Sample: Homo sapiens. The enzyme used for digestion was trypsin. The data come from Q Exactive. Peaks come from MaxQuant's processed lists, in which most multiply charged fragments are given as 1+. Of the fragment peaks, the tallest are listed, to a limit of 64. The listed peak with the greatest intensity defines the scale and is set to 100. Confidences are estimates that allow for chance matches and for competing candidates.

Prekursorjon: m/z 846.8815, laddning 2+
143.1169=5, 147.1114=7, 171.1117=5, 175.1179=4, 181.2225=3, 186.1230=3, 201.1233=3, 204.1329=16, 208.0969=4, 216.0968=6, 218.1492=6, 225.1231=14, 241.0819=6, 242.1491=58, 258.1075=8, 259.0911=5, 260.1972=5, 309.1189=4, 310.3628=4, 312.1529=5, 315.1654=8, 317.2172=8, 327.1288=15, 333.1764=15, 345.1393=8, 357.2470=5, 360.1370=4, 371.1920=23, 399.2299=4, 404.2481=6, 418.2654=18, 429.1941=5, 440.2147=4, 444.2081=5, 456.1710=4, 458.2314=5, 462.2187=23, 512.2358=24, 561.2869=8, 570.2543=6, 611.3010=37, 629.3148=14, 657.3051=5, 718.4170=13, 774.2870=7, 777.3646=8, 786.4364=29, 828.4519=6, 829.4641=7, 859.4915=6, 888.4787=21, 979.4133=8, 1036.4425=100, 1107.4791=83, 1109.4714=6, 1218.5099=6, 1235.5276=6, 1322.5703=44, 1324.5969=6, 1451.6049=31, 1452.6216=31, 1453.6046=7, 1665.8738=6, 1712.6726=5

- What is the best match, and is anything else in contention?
  LQESQAGSDTDVEEGK, 0.99

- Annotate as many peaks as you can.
  147.1114 y1; 186.1230 y2-H2O; 204.1329 y2; 216.0968 internal SQ; 225.1231 b2-NH3; 241.0819 internal EE-H2O; 242.1491 b2; 258.1075 internal QE; 259.0911 internal EE; 315.1654 y3-H2O; 327.1288 internal QES-H2O; 333.1764 y3; 345.1393 internal QES; 371.1920 b3; 440.2147 b4-H2O; 444.2081 y4-H2O; 462.2187 y4; 561.2869 y5; 777.3646 y7; 979.4133 y9; 1036.4425 y10; 1107.4791 y11; 1218.5099 y12-NH3; 1235.5276 y12; 1322.5703 y13; 1451.6049 y14

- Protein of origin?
  Mediator of DNA damage checkpoint protein 1 (MDC1, Q14676), residues 369 to 384.

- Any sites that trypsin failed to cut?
  None were missed.